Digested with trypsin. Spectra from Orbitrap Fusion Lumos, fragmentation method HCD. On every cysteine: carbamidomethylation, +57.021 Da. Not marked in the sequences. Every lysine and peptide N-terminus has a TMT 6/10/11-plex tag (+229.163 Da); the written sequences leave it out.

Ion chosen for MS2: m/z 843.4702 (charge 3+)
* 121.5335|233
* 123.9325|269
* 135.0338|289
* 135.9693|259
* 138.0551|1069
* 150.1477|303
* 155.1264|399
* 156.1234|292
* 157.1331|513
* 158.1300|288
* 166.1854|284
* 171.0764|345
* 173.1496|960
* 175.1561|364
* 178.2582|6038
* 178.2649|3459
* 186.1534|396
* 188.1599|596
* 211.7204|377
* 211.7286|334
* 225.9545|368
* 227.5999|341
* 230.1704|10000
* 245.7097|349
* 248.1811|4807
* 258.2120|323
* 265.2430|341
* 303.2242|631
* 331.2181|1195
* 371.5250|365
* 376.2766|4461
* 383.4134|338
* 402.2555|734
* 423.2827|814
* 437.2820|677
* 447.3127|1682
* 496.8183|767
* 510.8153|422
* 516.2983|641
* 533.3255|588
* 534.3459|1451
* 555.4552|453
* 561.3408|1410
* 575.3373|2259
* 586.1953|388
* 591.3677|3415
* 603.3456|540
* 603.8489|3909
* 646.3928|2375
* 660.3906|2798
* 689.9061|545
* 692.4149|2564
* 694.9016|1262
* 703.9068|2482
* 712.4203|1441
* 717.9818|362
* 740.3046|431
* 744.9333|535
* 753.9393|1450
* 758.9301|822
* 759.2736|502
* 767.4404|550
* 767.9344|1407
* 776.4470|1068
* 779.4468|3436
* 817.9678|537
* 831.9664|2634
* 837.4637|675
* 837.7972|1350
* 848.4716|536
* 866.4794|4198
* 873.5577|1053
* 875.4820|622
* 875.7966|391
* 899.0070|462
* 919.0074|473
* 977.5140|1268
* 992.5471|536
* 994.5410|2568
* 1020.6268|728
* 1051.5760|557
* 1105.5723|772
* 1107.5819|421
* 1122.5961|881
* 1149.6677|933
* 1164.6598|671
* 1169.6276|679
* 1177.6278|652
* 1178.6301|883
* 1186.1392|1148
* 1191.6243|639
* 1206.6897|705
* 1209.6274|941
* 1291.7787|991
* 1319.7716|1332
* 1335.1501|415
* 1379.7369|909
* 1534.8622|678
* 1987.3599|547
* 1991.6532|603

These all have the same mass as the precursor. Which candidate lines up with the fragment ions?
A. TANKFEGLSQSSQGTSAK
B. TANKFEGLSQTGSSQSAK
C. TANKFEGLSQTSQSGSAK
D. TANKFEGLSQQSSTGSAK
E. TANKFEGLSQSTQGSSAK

D

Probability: 99%
Annotated peaks:
376.28  y1
447.31  y2
534.35  y3
591.37  y4
692.41  y5
779.45  y6
866.48  y7
994.54  y8
1122.60  y9
1209.63  y10
1379.74  y12
331.22  b1
402.26  b2
516.30  b3
873.56  b4
437.28  b4^2
1020.63  b5
510.82  b5^2
1149.67  b6
575.34  b6^2
1206.69  b7
603.85  b7^2
1319.77  b8
660.39  b8^2
703.91  b9^2
1534.86  b10
767.93  b10^2
831.97  b11^2
875.48  b12^2
848.47  y7-18
977.51  y8-17
1105.57  y9-17
1191.62  y10-18
694.90  b9-18^2
758.93  b10-18^2
303.22  a1
1291.78  a8
837.46  prec-18^3
837.80  prec-17^3
230.17  whole tag